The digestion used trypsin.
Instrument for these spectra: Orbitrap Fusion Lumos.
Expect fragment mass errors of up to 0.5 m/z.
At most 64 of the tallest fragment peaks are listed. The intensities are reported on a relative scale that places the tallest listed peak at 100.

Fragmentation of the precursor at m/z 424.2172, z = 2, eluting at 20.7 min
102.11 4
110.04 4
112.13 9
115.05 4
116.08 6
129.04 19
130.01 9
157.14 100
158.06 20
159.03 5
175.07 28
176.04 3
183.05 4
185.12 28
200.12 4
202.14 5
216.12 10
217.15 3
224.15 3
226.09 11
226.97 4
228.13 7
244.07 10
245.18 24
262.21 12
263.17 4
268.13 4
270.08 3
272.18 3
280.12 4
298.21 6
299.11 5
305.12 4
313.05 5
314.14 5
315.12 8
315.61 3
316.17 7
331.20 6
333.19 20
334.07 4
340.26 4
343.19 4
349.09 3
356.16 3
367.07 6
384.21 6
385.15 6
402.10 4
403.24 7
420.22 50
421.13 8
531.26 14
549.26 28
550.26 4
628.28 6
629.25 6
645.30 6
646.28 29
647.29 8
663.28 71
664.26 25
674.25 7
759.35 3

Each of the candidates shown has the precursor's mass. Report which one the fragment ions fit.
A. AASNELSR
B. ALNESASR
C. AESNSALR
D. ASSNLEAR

B, namely ALNESASR. Matched fragment ions of the b and y series: 2 for A, 8 for B, 3 for C and 2 for D.

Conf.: 99%
Annotation: {"157.14": "a2", "663.28": "y6", "420.22": "y4", "646.28": "y6-NH3", "549.26": "y5", "185.12": "b2", "175.07": "y1", "664.26": "y6 isotope", "245.18": "y2-NH3", "333.19": "y3", "531.26": "y5-H2O", "262.21": "y2", "244.07": "y2-H2O", "315.12": "y3-H2O", "421.13": "y4 isotope", "647.29": "y6-NH3 isotope", "403.24": "y4-NH3", "550.26": "y5 isotope", "759.35": "y7-NH3"}